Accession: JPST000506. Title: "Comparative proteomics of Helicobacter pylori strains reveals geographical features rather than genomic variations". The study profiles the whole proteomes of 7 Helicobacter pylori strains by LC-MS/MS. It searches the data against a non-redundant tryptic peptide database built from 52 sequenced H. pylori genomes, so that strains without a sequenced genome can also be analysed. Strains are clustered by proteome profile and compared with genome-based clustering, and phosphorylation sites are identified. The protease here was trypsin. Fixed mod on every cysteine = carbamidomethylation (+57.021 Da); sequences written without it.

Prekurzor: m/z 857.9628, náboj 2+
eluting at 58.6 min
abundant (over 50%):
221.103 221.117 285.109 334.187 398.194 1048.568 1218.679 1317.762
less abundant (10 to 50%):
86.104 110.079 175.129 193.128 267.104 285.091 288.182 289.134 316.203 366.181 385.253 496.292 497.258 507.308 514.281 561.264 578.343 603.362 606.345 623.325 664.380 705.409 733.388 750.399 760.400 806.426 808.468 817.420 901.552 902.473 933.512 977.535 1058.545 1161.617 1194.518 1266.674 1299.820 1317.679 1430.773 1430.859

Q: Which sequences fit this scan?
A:
1) M(ox)HLVGLANIHVEPLR - confident

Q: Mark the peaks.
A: b2 285.11; y11 1218.68; b3-CH4SO 334.19; y9 1048.57; y12 1317.76; b2-CH4SO 221.10; b3 398.19; y13 1430.86; y3 385.25; y4 514.28; y4-H2O 496.29; y8 977.54; y6 750.40; b12-CH4SO 1266.67; b6-CH4SO 603.36; y6-NH3 733.39; b4 497.26

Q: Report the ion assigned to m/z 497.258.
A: The ion observed at m/z 497.258 is b4. It represents the first 4 residues (MHLV), charge 1+.

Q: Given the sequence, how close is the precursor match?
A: The expected m/z is 857.9747, making the error -13.9 ppm.

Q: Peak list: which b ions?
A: b2, b3 and b4.